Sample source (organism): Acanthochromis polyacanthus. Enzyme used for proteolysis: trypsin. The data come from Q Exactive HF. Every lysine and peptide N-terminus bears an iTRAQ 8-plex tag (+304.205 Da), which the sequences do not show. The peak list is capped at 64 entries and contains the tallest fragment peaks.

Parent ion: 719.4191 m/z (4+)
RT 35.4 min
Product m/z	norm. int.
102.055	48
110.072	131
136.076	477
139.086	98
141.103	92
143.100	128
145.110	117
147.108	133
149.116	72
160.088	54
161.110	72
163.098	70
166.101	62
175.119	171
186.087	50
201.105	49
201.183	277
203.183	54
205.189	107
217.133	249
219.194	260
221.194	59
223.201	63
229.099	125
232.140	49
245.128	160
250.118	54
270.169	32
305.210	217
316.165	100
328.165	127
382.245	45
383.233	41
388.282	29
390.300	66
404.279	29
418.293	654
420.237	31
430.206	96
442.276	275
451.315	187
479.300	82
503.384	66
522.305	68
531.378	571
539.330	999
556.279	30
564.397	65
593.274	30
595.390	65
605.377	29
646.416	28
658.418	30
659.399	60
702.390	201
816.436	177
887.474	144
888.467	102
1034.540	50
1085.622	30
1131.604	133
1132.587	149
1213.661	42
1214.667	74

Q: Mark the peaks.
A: 102.055 is imm. E; 136.076 is imm. Y; 175.119 is y(1); 186.087 is internal AN; 201.105 is internal PM-CO; 217.133 is internal PF-CO; 229.099 is internal PM; 232.140 is y(2); 245.128 is internal PF; 270.169 is y(5)^2; 316.165 is internal PFA; 390.300 is a(1); 418.293 is b(1); 430.206 is internal PFAN; 442.276 is y(4); 503.384 is a(2); 522.305 is y(5)-NH3; 531.378 is b(2); 539.330 is y(5); 556.279 is internal PMVVE; 593.274 is internal PFANY; 658.418 is internal PQK; 702.390 is y(6); 816.436 is y(7); 887.474 is y(8); 1034.540 is y(9); 1131.604 is y(10)

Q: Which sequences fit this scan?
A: LIPQKPMVVEPFANYPPLGR
ID confidence: 0.99
Not ruled out: none

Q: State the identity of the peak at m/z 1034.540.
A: Ion: y(9). m/z: 1034.540. Corresponds to the last 9 residues (FANYPPLGR), charge 1+.

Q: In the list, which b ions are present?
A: b1 and b2.

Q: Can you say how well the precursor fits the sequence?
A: The computed m/z is 719.4186; the error is therefore +0.8 ppm.

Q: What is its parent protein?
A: Elongation factor 1-alpha-like (A0A3Q1G054), residues 394 to 413.